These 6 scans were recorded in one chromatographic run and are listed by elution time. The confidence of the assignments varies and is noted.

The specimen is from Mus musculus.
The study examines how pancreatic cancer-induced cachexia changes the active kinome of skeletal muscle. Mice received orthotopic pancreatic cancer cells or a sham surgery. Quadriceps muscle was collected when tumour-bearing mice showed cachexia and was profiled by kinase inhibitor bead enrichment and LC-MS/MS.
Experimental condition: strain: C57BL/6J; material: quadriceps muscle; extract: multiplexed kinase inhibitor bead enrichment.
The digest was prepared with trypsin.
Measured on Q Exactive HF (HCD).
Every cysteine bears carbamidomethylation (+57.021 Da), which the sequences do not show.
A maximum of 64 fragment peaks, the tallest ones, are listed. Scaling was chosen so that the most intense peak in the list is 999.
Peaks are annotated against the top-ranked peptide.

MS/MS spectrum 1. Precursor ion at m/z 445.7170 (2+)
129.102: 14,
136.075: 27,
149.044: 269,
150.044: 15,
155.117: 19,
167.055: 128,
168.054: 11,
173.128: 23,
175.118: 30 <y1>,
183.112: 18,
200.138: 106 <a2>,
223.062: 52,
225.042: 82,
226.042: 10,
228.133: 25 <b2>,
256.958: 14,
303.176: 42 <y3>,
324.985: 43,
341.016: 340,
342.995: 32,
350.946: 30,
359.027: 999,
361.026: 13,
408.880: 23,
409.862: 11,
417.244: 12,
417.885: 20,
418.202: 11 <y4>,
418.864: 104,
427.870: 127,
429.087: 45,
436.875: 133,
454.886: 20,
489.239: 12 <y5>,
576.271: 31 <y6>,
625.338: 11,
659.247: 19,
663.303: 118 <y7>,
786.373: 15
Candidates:
#1 NLSSADAGR (0.90)
Modifications: none; Matched intensity: 12%; Organism: Mus musculus; Precursor neutral mass: 889.419 Da

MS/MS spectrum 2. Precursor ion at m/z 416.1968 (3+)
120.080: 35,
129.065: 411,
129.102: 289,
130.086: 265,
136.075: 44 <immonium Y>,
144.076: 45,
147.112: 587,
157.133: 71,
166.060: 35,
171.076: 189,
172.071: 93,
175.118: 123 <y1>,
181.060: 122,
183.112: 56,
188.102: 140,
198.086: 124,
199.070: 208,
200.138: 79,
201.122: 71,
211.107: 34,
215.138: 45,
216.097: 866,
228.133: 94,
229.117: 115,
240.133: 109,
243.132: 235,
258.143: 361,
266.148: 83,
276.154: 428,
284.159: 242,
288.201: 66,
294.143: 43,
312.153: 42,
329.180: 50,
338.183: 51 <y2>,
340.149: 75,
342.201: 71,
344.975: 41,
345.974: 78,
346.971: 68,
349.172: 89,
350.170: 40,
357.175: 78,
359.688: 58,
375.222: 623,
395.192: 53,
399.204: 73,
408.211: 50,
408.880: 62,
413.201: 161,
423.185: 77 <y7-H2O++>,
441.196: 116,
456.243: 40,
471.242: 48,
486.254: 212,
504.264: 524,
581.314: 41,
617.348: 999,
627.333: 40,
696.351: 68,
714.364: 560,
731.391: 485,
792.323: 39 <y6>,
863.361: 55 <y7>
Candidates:
#1 AQALASDHDYR (0.65)
Precursor neutral mass: 1245.569 Da

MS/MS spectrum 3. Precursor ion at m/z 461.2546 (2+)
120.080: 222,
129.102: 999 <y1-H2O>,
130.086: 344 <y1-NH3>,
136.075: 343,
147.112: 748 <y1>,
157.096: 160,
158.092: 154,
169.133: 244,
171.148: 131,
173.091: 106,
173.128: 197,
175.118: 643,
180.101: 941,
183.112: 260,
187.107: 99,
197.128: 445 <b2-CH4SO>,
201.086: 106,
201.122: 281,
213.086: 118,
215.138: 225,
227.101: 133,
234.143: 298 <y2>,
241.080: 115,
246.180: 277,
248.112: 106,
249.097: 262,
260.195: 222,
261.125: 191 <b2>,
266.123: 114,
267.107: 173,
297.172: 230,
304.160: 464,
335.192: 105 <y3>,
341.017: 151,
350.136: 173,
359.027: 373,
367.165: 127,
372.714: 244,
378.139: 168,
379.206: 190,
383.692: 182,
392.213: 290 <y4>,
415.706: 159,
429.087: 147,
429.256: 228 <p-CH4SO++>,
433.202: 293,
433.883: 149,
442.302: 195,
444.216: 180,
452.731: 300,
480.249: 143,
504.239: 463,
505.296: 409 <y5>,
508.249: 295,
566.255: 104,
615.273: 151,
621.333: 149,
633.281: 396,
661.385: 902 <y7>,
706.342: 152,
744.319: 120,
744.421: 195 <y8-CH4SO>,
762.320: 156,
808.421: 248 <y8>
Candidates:
#1 LM[Oxidation]GVLGTSK (0.99)
Modifications: oxidation on M2; Matched intensity: 32%; Organism: Mus musculus; Precursor neutral mass: 920.495 Da
Looks chimeric with: IQHELEEAEER, charge 3, m/z 461.55; its peaks: y1 at 175.118 | y2 at 304.160 | b3 at 379.206 | y3 at 433.202 | y4 at 504.239 | b4 at 508.249 | b5 at 621.333 | y5 at 633.281 | y6 at 762.320

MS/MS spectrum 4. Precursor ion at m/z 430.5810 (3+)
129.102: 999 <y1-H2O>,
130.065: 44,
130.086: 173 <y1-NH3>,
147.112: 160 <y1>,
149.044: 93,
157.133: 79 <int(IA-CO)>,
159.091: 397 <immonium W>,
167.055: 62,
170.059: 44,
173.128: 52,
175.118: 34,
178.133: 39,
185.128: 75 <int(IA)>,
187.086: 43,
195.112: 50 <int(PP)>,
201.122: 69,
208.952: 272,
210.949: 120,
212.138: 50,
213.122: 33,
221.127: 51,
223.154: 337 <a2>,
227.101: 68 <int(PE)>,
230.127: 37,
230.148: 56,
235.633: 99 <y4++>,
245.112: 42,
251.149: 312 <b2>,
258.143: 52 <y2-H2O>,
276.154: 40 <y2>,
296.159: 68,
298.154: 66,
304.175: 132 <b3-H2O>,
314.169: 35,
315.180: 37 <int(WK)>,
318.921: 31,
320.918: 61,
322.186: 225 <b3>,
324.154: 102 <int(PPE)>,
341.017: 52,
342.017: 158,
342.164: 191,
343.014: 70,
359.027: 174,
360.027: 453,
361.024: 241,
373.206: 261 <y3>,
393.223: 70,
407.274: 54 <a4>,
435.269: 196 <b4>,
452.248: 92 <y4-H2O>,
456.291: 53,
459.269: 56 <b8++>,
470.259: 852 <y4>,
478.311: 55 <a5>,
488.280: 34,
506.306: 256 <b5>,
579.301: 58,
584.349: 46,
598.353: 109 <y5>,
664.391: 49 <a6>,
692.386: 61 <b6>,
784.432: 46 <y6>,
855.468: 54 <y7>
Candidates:
#1 HIAIAWKPPEK (0.99)
Modifications: none; Matched intensity: 65%; Organism: Mus musculus; Precursor neutral mass: 1288.721 Da

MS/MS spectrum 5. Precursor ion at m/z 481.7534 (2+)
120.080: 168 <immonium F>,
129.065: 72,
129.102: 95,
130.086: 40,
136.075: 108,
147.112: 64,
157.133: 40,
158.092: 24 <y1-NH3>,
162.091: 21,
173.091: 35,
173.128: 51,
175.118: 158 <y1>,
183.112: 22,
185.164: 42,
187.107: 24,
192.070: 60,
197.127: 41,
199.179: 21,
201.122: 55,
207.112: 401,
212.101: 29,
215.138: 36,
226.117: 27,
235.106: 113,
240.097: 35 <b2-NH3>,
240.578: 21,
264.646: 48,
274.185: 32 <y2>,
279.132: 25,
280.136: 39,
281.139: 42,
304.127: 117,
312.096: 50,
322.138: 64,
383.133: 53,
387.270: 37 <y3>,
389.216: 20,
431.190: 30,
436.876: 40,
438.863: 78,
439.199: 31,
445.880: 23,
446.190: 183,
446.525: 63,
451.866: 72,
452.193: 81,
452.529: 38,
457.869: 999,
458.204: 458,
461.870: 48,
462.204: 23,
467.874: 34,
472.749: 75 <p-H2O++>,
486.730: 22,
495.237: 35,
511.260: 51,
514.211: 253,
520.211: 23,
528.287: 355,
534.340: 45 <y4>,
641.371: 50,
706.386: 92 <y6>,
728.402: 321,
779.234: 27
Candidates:
#1 QQGDFLVR (0.90)
Modifications: none; Matched intensity: 11%; Organism: Mus musculus; Precursor neutral mass: 961.492 Da

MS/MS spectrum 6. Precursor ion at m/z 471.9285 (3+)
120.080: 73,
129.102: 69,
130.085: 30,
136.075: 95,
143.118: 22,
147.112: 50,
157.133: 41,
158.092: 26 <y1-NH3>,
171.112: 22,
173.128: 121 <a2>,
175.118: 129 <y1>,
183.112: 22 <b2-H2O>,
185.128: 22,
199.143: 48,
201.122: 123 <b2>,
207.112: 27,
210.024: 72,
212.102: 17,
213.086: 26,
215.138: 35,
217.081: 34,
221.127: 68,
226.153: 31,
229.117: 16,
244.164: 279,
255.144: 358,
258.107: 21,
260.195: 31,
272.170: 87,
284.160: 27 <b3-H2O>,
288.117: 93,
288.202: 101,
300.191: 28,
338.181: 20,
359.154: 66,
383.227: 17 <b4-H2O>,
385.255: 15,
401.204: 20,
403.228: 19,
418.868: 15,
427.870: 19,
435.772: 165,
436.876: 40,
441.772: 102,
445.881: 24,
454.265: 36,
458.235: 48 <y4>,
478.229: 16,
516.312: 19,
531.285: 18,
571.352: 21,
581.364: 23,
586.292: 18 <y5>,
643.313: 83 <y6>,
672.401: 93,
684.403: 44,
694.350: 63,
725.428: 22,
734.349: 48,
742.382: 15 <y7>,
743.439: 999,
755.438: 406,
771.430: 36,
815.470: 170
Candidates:
#1 VTTVVATVGQGPER (0.98)
Modifications: none; Matched intensity: 13%; Organism: Mus musculus; Precursor neutral mass: 1412.764 Da